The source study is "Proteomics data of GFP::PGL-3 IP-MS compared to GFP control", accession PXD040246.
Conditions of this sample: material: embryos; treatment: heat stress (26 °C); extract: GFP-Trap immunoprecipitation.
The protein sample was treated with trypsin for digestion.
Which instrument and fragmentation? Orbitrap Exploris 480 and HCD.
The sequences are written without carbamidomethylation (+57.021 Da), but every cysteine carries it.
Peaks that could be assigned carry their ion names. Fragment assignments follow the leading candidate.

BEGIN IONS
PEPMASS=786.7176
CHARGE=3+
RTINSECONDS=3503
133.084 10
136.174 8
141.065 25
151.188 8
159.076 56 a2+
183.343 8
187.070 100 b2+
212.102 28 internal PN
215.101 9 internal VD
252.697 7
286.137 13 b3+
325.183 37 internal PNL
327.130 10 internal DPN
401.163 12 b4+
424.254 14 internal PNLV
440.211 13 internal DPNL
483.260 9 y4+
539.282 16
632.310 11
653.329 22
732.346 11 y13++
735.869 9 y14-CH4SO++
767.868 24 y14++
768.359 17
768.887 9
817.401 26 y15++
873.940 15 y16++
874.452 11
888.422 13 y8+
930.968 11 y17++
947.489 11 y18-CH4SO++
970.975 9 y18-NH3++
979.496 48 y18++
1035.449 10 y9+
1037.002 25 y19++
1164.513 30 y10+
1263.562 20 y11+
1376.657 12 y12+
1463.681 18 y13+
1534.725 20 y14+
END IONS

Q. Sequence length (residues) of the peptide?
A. The peptide is 22 residues long.

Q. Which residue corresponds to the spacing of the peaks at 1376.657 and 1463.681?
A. The spacing comes out at 87.024. That corresponds to serine (S), residue mass 87.032.

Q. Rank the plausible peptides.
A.
1) GEVDPNLVASIVEM[Oxidation]GFSNHQAK: 0.99

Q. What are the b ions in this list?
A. b2, b3 and b4.

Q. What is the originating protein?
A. Ubiquitin carboxyl-terminal hydrolase (usp-5, A0A8D9I6U5), residues 657 to 678.